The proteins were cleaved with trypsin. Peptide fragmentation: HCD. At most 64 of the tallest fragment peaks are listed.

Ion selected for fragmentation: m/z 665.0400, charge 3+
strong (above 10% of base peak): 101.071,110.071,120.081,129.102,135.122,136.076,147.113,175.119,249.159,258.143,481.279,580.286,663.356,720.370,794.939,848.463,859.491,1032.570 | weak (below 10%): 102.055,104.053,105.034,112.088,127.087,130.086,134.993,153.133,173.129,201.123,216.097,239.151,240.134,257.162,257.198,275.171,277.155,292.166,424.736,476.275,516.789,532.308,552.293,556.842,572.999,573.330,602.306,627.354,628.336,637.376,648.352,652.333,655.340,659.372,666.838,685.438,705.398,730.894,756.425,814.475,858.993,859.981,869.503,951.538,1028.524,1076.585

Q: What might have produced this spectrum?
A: IYKKGDIVDIKGMGTVQK (prob. 99%)

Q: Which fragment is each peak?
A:
ion	m/z
y1-H2O	129.102
y7	720.370
imm Y	136.076
y6	663.356
a2	249.159
y15++	794.939
y9++	481.279
y1	147.113
y2-NH3	258.143
b9	1032.570
y8	848.463
y16++ 13C	859.491
imm Q	101.071
y14++	730.894
y16++	858.993
b16++	859.981
y2	275.171
y1-NH3	130.086
y8++	424.736
b2	277.155
b10++	573.330
p-NH3+++	659.372
b9++	516.789
imm M	104.053
y2-H2O	257.162
y5	532.308
int KK	257.198
y10	1076.585
int YK	292.166
int TV	201.123
b6	705.398
b11++	637.376
int TV-CO	173.129

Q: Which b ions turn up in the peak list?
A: b2, b6, b9, b10, b11 and b16.

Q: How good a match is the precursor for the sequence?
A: The error is -4.8 ppm relative to the theoretical m/z of 665.0432.

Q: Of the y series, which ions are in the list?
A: y1, y2, y5, y6, y7, y8, y9, y10, y14, y15 and y16.